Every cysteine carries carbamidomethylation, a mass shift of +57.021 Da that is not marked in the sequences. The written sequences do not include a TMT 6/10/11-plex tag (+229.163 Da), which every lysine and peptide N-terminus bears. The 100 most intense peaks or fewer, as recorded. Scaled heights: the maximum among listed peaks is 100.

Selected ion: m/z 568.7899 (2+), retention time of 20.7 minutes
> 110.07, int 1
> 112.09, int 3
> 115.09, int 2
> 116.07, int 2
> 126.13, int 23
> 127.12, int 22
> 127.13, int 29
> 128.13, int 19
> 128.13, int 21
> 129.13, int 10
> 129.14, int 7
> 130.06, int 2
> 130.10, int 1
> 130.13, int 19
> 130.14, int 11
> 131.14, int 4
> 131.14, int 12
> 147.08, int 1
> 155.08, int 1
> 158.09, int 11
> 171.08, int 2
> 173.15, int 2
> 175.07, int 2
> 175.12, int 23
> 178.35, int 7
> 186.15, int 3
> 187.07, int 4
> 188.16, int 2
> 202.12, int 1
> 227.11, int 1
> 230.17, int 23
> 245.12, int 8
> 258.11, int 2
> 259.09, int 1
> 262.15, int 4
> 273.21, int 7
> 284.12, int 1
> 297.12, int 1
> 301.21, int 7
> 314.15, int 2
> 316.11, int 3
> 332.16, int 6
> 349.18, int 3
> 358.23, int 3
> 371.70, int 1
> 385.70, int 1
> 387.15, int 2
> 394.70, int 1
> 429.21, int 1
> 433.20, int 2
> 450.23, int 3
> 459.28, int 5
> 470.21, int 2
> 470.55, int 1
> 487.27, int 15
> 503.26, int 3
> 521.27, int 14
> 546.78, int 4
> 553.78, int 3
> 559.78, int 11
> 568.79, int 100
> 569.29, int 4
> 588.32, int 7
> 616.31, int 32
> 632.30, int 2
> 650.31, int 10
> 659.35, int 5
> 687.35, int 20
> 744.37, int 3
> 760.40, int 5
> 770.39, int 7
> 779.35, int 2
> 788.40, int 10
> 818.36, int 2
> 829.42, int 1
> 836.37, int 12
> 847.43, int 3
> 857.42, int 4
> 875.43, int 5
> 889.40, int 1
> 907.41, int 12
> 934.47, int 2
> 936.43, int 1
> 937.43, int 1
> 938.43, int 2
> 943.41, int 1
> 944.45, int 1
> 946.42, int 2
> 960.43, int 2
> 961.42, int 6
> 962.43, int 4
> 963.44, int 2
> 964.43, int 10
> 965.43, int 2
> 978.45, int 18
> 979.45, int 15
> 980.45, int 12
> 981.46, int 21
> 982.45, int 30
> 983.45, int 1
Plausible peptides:
- AGEEATSSR - confident, 99%
PTMs: only the fixed ones
Bond coverage: 8 of 8
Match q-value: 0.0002
Protein: Rho GTPase-activating protein 18 (ARHGAP18, Q8N392)
Protein positions: 31-39
Peak labels: y1 +R = 175.12; y2 +S = 262.15; y3 +S = 349.18; y4 +T = 450.23; y5 +A = 521.27; y6 +E = 650.31; y7 +E = 779.35; y8 +G = 836.37; b1 +A = 301.21; b2 +G = 358.23; b3 +E = 487.27; b4 +E = 616.31; b5 +A = 687.35; b6 +T = 788.40; b7 +S = 875.43; y1-NH3 = 158.09; y2-NH3 = 245.12; y3-NH3 = 332.16; y4-NH3 = 433.20; y5-H2O = 503.26; y6-H2O = 632.30; y8-H2O = 818.36; b6-H2O = 770.39; b7-H2O = 857.42; b8-H2O = 944.45; a1 = 273.21; a3 = 459.28; a4 = 588.32; a5 = 659.35; a6 = 760.40; a7 = 847.43; prec-H2O(2+) = 559.78; prec(2+) = 568.79; int. SS-CO = 147.08; int. SS = 175.07; int. GE = 187.07; int. EE = 259.09; int. GEE = 316.11; int. GEEA = 387.15; imm R-NH3 = 112.09; cleaved tag = 230.17; tag reporter = 126.13; tag reporter = 127.12; tag reporter = 127.13; tag reporter = 128.13; tag reporter = 128.13; tag reporter = 129.13; tag reporter = 129.14; tag reporter = 130.13; tag reporter = 130.14; tag reporter = 131.14; tag reporter = 131.14; prec(2+) 13C = 569.29

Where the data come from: Organisms in this study: Homo sapiens and Mus musculus. Recorded for this sample: material: patient-derived xenograft tumor; clinical group: ER-positive breast cancer; fraction: 04. Enzymatic digestion was performed using trypsin. The measurements used LTQ Orbitrap as the mass spectrometer and HCD for fragmentation.